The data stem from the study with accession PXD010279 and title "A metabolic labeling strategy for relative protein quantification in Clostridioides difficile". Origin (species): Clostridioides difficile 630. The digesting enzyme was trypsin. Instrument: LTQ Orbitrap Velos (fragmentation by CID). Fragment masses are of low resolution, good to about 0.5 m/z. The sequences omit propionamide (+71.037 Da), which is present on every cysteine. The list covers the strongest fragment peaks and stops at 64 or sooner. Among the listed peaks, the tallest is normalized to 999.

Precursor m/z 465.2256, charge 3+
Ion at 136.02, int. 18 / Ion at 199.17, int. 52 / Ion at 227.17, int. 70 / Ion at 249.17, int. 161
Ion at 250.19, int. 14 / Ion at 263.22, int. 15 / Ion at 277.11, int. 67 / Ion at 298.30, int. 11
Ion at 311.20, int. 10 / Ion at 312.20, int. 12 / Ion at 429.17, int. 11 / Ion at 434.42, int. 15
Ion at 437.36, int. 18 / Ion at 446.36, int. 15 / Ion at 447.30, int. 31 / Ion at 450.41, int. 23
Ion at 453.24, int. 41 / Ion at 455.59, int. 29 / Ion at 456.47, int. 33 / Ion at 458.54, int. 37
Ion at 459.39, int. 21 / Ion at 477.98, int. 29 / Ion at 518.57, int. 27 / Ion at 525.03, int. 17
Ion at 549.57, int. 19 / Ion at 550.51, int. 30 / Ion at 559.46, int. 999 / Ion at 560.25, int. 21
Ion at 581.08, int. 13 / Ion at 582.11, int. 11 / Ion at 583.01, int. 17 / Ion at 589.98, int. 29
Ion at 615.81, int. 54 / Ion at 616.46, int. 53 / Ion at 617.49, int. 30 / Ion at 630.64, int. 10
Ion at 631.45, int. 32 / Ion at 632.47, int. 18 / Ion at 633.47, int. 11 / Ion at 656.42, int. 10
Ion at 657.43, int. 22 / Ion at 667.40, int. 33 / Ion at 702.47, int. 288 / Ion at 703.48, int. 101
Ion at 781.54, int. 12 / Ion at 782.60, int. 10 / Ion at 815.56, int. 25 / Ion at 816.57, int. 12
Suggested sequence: YIYSFSDNKEK
Reliability: confident
Mods: none
Mass error: -0.8 ppm
Matched intensity: 62%
Bonds covered: 2 of 10
Protein: Uncharacterized protein (CD630_27160, Q183F1)
Species: Clostridioides difficile
Order taken from the database: Y1-I2, S4-K11
Fragment annotation: 477.98 y8++, 559.46 y9++, 277.11 b2+, 702.47 y6-H2O+, 249.17 a2+, 703.48 y6-H2O+ isotope